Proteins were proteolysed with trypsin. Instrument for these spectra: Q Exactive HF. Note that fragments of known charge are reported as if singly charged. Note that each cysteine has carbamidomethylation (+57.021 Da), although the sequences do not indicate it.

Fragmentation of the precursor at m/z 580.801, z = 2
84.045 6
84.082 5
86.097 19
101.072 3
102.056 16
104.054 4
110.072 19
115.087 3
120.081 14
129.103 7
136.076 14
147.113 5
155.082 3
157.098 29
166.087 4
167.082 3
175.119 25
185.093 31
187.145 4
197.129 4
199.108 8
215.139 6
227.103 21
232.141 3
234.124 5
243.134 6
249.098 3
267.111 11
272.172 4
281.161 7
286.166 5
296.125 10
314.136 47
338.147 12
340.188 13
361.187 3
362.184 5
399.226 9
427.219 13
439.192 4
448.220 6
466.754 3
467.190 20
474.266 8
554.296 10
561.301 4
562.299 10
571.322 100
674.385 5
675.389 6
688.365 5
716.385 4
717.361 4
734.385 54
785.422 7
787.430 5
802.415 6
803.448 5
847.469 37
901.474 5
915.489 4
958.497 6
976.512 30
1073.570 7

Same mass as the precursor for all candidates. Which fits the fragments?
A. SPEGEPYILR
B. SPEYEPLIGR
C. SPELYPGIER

C

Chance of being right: 0.99
Interpreted peaks: y1 175.119, y4 474.266, y5 571.322, y5^2+ 286.166, y6 734.385, y7 847.469, y8 976.512, y9 1073.570, b2 185.093, b3 314.136, b4 427.219, y5-17 554.296, y6-17 717.361, y8-18 958.497, b2-18 167.082, b3-18 296.125, a2 157.098, a4 399.226, internal-PG 155.082, internal-PE-28 199.108, internal-EL-28 215.139, internal-PE 227.103, internal-EL 243.134, internal-PEL 340.188, E-18 immonium 84.045, L/I immonium 86.097, E immonium 102.056, Y immonium 136.076